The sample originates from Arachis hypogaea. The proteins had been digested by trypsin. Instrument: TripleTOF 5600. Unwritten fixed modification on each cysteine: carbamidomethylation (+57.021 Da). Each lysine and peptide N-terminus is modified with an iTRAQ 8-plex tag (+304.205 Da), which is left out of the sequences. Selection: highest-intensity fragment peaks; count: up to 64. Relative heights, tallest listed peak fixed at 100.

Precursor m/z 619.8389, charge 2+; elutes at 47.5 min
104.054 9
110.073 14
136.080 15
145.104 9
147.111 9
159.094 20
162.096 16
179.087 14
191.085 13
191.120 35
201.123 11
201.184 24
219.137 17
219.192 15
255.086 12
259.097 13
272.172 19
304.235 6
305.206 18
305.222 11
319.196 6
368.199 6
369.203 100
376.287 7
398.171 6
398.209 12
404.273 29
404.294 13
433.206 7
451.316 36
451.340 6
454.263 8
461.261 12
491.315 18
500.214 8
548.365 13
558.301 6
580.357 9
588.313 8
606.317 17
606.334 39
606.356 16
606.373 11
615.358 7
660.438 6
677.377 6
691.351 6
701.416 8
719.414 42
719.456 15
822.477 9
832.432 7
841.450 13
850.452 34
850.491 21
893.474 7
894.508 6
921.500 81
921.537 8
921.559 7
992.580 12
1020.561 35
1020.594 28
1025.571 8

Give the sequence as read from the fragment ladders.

In neutral form, the 2+ precursor at m/z 619.8389 has a mass of 1237.663 Da.

Take a proton (1.007) as the start and read the b series from the N-terminus:
b1 404.273: +403.266 = V with the terminal +304.21
b2 491.315: +87.042 = S
b3 606.334: +115.019 = D
b4 719.414: +113.080 = L/I
b5 850.452: +131.038 = M
b6 921.500: +71.048 = A
b7 1020.561: +99.061 = V
Last b ion to MH+ minus water: 200.10 = a gap consistent with A + E, or L/I + S, or T + V

Putting the steps together: VSDLMAV[200.10 Da]. This is not a full sequence. L = Leu or Ile.

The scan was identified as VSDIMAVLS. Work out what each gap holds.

- LS: calculated 200.116, observed 200.10
Its calculated mass is 1237.689 Da, and the precursor gives 1237.663.

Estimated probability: 0.99
Labelled peaks: 921.500 -> b6 | 719.414 -> b4 | 606.334 -> b3 | 1020.561 -> b7 | 850.452 -> b5 | 404.273 -> b1 | 491.315 -> b2 | 219.137 -> y2 | 201.123 -> y2-H2O | 104.054 -> M immonium | 588.313 -> b3-H2O | 701.416 -> b4-H2O | 832.432 -> b5-H2O | 615.358 -> y6-H2O | 376.287 -> a1